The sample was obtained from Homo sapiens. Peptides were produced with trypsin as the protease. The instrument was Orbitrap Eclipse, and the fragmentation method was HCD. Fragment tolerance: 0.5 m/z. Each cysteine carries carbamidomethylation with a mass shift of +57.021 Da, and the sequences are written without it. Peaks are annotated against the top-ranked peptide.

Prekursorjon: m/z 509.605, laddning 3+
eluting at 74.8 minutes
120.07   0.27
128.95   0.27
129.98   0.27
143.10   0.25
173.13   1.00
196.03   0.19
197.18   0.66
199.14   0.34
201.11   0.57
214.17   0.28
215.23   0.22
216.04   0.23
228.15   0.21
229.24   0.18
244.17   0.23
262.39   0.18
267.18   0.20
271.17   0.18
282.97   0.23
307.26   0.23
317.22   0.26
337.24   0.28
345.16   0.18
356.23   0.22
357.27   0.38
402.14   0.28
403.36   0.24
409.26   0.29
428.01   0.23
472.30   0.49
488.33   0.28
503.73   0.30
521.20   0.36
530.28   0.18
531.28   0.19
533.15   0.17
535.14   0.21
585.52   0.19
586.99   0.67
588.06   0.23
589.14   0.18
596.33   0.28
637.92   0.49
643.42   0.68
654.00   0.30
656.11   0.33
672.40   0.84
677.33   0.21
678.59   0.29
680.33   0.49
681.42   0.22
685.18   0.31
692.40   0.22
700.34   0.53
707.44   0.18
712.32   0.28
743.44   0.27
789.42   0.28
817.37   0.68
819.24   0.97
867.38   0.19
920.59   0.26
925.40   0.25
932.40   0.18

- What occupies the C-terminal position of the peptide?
  Arginine, R.

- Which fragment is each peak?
  y(6) at 680.33 | y(7) +H at 817.37 | y(7)²⁺ at 409.26 | y(9)²⁺ +EL at 530.28 | y(10)²⁺ +I at 586.99 | y(11)²⁺ +L at 643.42 | y(12)²⁺ +I at 700.34 | b(12)²⁺ at 677.33 | b(3)-H2O at 337.24 | a(2) at 214.17 | prec-H2O³⁺ at 503.73 | y(6) iso1 at 681.42

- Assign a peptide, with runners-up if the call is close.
  QILIELHGMTSER (almost certain, 99%)

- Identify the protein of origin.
  Integrator complex subunit 8 (INTS8, Q75QN2), residues 527 to 539.

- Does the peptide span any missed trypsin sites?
  Zero missed sites.

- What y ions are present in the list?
  y6, y7, y9, y10, y11 and y12.